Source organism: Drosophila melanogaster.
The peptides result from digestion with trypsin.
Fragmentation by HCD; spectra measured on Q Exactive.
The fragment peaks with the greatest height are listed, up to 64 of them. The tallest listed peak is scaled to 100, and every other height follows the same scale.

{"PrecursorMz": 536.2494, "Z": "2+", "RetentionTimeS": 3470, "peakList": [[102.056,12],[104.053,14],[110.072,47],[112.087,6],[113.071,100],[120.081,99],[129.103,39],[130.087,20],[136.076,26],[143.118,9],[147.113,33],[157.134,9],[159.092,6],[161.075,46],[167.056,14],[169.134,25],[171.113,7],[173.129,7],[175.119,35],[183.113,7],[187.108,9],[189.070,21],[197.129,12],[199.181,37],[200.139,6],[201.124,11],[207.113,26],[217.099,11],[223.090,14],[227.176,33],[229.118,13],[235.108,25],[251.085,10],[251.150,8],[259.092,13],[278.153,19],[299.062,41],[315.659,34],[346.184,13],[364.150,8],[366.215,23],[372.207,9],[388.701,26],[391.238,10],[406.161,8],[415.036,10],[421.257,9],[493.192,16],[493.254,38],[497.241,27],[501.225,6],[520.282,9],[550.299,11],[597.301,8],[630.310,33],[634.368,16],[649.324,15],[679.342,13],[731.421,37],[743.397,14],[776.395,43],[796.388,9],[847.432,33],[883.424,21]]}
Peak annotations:
| m/z | ion |
|---|---|
| 147.113 | y1 |
| 278.153 | y2 |
| 391.238 | y3 |
| 520.282 | y4 |
| 649.324 | y5 |
| 796.388 | y6 |
| 883.424 | y7 |
| 189.070 | b2 |
| 129.103 | y1-H2O |
| 130.087 | y1-NH3 |
| 161.075 | a2 |
| 364.150 | internal-SFE |
| 406.161 | internal-FEE |
| 493.192 | internal-SFEE |
| 102.056 | Imm-E |
| 104.053 | Imm-M |
| 120.081 | Imm-F |
Candidate peptides: {"GMSFEEIMK": "probable, 90%"}
PTMs: none
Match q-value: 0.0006
Organism: Drosophila melanogaster
Observed mass: 1070.484 Da